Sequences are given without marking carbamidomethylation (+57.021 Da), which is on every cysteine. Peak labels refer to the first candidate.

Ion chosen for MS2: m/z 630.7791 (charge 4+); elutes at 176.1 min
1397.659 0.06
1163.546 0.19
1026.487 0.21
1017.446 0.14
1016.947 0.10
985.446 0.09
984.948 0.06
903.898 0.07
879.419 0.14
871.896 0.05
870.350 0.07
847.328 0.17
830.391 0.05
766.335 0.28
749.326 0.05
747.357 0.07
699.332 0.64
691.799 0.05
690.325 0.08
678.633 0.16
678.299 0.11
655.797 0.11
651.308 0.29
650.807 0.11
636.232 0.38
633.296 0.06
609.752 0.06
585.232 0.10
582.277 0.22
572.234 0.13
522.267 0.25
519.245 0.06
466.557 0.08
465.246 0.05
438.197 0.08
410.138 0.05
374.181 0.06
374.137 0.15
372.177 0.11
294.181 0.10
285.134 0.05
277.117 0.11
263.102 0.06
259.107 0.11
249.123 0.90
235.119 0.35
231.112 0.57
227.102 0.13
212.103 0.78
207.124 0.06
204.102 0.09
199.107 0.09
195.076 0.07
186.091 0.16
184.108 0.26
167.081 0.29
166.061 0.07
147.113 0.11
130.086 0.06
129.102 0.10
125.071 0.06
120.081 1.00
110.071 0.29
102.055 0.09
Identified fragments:
ion	m/z
y1 +K	147.113
y2 +F	294.181
y4 +GN	465.246
y5 +G	522.267
y6 +E	651.308
y7 +D	766.335
y8 +L	879.419
y9 +F	1026.487
y10 +H	1163.546
y10++	582.277
y11++ +H	650.807
y12 +P	1397.659
y12++	699.332
y12+++	466.557
y15++ +M(ox)FD	903.898
y17++ +PE	1016.947
y17+++	678.299
b2 +EF	277.117
y1-H2O	129.102
y1-NH3	130.086
y6-H2O	633.296
y12-H2O++	690.325
y15-CH4SO++	871.896
y17-CH4SO++	984.948
b2-H2O	259.107
a1	102.055
a2	249.123
int PN-CO	184.108
int PE-CO	199.107
int PH-CO	207.124
int PN	212.103
int PE	227.102
int PH	235.119
int FD	263.102
int HF	285.134
int PHH	372.177
int PEM(ox)	374.137
int M(ox)FD	410.138
int PNPE	438.197
int PHHF	519.245
int PNPEM(ox)	585.232
int PEM(ox)FD	636.232
int PHHFLD	747.357
imm(H)	110.071
imm(F)	120.081
y17+++ isotope	678.633
y17-CH4SO++ isotope	985.446
y17++ isotope	1017.446
Best match: EFPNPEM(ox)FDPHHFLDEGGNFK, probability 99%
Precursor mass error: +0.8 ppm; Bonds covered: 14 of 20; Species: Homo sapiens; Neutral mass: 2519.087 Da; Stretches of unproven order: E1-F2, P3-N4, P5-E6, M7-D9, G18-N19

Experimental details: The sample originates from Homo sapiens. Proteins analysed by LC-MS/MS on a Q Exactive. Sample details: method: Q Exactive, LC-MS/MS. Proteolysis: trypsin. Which fragmentation method? HCD.